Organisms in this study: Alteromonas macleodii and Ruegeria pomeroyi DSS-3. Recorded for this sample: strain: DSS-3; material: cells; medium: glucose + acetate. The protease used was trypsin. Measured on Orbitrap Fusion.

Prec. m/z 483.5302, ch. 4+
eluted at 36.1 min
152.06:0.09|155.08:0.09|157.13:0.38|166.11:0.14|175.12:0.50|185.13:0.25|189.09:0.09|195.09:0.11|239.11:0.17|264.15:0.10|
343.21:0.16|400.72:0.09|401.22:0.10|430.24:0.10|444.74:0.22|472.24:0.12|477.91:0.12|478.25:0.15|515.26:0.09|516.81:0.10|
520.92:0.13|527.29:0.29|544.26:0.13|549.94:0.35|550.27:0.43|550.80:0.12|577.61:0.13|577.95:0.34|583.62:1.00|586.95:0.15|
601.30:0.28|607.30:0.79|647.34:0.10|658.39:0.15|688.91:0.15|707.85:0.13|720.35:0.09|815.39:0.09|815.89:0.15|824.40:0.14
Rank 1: RKTPPARPQVTTAPSPAR, probability 90%
PTMs: none
Molecular formula: C83H143N29O24
Precursor mass error: +2.9 ppm
Taxon: Ruegeria pomeroyi
Residues the ladder does not order: R1-Q9, V10-A13, P16-A17
Peaks accounted for:
175.12 → y1
343.21 → y3
430.24 → y4
527.29 → y5
264.15 → y5 2+
516.81 → b9 2+
658.39 → b12-H2O 2+